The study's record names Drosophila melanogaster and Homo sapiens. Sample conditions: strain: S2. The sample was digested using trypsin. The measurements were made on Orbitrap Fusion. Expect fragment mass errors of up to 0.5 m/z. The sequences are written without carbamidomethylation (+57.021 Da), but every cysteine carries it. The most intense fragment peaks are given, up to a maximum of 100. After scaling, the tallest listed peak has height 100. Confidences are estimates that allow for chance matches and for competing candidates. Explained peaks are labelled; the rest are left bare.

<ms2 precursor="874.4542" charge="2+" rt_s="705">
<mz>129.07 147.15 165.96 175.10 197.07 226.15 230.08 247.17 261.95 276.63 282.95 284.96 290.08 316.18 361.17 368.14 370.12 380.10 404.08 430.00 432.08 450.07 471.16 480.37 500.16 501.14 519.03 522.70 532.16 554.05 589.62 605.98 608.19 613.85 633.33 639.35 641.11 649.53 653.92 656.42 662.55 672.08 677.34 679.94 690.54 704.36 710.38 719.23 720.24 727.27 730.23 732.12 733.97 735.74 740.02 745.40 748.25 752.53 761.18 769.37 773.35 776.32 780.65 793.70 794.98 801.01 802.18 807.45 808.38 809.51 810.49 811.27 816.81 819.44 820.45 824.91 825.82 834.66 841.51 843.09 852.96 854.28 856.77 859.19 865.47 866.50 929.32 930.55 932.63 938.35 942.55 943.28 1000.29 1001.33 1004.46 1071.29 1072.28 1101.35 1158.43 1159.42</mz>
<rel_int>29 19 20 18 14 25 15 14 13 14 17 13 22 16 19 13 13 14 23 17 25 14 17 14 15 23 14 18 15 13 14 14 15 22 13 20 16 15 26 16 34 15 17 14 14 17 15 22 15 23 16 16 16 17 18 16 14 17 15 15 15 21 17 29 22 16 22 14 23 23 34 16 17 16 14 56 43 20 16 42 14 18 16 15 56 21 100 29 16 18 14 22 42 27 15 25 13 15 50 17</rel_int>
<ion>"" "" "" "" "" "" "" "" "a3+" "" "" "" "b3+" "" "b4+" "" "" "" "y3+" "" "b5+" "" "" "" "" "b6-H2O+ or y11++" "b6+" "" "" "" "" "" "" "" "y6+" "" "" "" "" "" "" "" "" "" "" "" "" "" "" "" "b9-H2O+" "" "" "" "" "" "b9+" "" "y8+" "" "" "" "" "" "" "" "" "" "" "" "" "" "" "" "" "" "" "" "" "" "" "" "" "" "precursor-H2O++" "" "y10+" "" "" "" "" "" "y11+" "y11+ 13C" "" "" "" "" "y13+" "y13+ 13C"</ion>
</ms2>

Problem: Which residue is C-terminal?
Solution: K, that is, lysine.

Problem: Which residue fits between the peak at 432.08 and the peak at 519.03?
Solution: They sit 86.95 apart, and that matches serine (S) (residue mass 87.03).

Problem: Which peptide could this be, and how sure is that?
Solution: FAAAASASAAPAAGGATEKK [0.99]

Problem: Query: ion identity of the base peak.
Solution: That's y10+ at m/z 929.32, in other words the last 10 residues (PAAGGATEKK), charge 1+.

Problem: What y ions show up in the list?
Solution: y3, y6, y8, y10, y11 and y13.

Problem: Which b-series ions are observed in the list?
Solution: b3, b4, b5, b6 and b9.